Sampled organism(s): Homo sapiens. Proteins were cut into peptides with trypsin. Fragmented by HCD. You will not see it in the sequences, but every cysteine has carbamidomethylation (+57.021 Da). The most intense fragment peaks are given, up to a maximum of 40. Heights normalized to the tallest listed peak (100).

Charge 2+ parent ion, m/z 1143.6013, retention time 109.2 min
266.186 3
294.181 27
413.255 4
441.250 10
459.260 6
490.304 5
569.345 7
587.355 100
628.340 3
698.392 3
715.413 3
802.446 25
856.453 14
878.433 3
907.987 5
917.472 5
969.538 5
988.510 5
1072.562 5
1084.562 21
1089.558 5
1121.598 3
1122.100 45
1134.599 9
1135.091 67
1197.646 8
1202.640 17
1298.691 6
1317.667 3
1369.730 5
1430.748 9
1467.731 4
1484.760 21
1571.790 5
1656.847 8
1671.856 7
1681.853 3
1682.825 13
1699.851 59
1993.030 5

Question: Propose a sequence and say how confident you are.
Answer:
  [Carbamyl]-VSLERLDLDLTADSQPPVFK 99%

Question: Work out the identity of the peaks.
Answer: y2+ = 294.181, PPVF internal = 441.250, y4+ = 490.304, y5+ = 587.355, b5+ = 628.340, y6-NH3+ = 698.392, y6+ = 715.413, y7+ = 802.446, b7+ = 856.453, y16++ = 907.987, y8+ = 917.472, b8+ = 969.538, y9+ = 988.510, y19++ = 1072.562, b9+ = 1084.562, y10+ = 1089.558, prec-H2O++ = 1134.599, prec-NH3++ = 1135.091, b10+ = 1197.646, y11+ = 1202.640, b11+ = 1298.691, y12+ = 1317.667, b12+ = 1369.730, y13+ = 1430.748, b13-NH3+ = 1467.731, b13+ = 1484.760, b14+ = 1571.790, a15+ = 1671.856, b15-H2O+ = 1681.853, b15-NH3+ = 1682.825, b15+ = 1699.851, b18+ = 1993.030